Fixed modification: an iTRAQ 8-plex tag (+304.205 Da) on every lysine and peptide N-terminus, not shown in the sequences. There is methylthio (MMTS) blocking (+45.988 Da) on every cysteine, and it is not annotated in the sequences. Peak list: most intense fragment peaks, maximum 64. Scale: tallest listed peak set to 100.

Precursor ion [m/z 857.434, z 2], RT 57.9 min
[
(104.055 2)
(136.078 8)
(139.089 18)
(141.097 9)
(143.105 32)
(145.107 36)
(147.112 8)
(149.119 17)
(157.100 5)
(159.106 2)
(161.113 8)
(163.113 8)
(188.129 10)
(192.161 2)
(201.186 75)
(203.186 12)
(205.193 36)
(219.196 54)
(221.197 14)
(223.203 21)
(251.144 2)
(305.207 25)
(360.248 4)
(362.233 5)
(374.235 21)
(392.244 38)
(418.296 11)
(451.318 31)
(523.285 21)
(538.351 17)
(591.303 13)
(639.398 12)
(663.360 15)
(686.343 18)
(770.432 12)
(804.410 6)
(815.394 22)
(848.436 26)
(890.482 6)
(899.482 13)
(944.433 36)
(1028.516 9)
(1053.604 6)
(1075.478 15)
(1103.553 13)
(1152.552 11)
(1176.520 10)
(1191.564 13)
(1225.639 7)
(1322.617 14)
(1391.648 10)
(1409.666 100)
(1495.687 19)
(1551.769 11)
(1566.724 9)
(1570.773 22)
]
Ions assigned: y1 +K 451.32, y2 +S 538.35, y3 +T 639.40, y4 +M 770.43, y5 +E 899.48, y6 +E 1028.52, y8 +MY 1322.62, b1 +S 392.24, b2 +M 523.29, b3 +Y 686.34, b4 +E 815.39, b5 +E 944.43, b6 +M 1075.48, b7 +T 1176.52, parent-H2O^2 848.44, imm M 104.06, imm Y 136.08
Possible peptides: {"SMYEEMTSK": "firm"}
Monoisotopic mass: 1712.8575 Da
Explained intensity: 30%
Cleavages seen: 8 of 8
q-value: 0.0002
Precursor neutral mass: 1712.853 Da
Order taken from the database: none

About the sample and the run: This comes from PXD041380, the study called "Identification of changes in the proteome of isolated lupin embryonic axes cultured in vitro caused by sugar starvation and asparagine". Organisms in this study: Lupinus albus and Lupinus mutabilis. Recorded for this sample: material: embryonic axes; time: 96 h in vitro culture; medium: Heller medium. The protease here was trypsin. Source instrument: Q Exactive.